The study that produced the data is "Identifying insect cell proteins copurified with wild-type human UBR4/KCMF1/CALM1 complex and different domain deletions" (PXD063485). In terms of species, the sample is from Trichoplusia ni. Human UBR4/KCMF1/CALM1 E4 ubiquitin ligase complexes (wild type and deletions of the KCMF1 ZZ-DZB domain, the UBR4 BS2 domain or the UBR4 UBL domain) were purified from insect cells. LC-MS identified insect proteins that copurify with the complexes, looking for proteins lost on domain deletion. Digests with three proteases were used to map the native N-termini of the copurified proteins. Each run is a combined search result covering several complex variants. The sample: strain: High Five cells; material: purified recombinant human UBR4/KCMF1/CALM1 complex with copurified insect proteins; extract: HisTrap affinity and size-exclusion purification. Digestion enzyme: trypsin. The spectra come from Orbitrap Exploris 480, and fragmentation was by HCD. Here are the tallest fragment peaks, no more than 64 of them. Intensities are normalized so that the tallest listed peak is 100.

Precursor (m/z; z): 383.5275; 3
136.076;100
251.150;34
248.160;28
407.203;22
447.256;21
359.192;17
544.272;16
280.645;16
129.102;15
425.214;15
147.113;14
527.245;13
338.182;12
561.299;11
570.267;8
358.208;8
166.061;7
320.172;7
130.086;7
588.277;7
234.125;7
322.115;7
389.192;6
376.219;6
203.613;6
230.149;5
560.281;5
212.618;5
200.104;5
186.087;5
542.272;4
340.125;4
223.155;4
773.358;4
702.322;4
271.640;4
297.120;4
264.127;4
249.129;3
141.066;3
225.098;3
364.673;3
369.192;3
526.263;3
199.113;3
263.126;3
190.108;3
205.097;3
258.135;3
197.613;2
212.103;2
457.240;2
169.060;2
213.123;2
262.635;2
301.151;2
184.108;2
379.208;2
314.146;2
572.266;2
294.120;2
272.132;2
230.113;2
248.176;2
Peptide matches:
- LHSSYNAQTK (prob. 99%)
Modified residues: none; Molecular formula: C49H77N15O17; Monoisotopic mass: 1147.5622 Da; Mass error: -1.3 ppm; Explained intensity: 74%; Bond coverage: 8 of 9; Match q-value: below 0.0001; Source protein: Lysosomal-trafficking regulator (LOC113497450, A0A7E5VWT8); Location: 2437-2446; Measured neutral mass: 1147.561 Da
Fragment annotation: 136.076 imm. Y; 251.150 b2; 248.160 y2; 407.203 b4-H2O; 447.256 y4; 359.192 y3-NH3; 544.272 y5-NH3; 129.102 y1-H2O; 425.214 b4; 147.113 y1; 338.182 b3; 561.299 y5; 570.267 b5-H2O; 358.208 y3-H2O; 320.172 b3-H2O; 130.086 y1-NH3; 588.277 b5; 376.219 y3; 230.149 y2-H2O; 560.281 a5; 200.104 internal-AQ; 186.087 internal-NA; 223.155 a2; 773.358 b7; 702.322 b6; 225.098 internal-HS; 212.103 internal-QT-H2O; 301.151 internal-AQT; 314.146 internal-NAQ; 230.113 internal-QT